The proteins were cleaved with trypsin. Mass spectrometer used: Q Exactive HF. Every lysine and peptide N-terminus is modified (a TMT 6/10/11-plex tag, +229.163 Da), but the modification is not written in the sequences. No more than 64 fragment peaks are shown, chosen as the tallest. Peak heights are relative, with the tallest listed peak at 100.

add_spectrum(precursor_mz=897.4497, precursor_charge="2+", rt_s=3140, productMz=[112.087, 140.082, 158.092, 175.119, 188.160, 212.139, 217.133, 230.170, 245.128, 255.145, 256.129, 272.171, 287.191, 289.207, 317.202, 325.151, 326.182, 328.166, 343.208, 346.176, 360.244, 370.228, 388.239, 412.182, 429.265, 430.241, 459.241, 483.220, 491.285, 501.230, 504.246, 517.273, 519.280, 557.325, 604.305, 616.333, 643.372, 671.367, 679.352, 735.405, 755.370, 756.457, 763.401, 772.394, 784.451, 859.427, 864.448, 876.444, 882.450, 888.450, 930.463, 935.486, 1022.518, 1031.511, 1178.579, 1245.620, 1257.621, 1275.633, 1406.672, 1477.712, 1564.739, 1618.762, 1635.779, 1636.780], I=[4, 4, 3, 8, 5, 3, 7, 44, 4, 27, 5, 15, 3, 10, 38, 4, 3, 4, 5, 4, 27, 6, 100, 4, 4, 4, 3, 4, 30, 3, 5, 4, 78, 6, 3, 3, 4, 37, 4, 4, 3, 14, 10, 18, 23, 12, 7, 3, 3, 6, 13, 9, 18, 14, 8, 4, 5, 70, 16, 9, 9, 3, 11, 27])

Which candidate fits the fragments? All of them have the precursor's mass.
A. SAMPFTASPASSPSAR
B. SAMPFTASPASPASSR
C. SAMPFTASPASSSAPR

Selected: C, SAMPFTASPASSSAPR.

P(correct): 0.99
Marked peaks: 112.087 = immonium R-NH3, 158.092 = y1-NH3, 175.119 = y1, 217.133 = internal PF-CO, 230.170 = whole tag, 245.128 = internal PF, 255.145 = y2-NH3, 256.129 = internal ASP, 272.171 = y2, 289.207 = a1, 317.202 = b1, 326.182 = y3-NH3, 328.166 = internal PFT-H2O, 343.208 = y3, 346.176 = internal PFT, 360.244 = a2, 370.228 = b2-H2O, 388.239 = b2, 430.241 = y4, 491.285 = a3, 501.230 = internal PASSSA, 504.246 = internal PFTAS, 517.273 = y5, 519.280 = b3, 604.305 = y6, 616.333 = b4, 735.405 = a5, 755.370 = y8-NH3, 763.401 = b5, 772.394 = y8, 859.427 = y9, 864.448 = b6, 888.450 = precursor-H2O^2+, 930.463 = y10, 935.486 = b7, 1022.518 = b8, 1031.511 = y11, 1178.579 = y12, 1257.621 = y13-H2O, 1275.633 = y13, 1406.672 = y14, 1477.712 = y15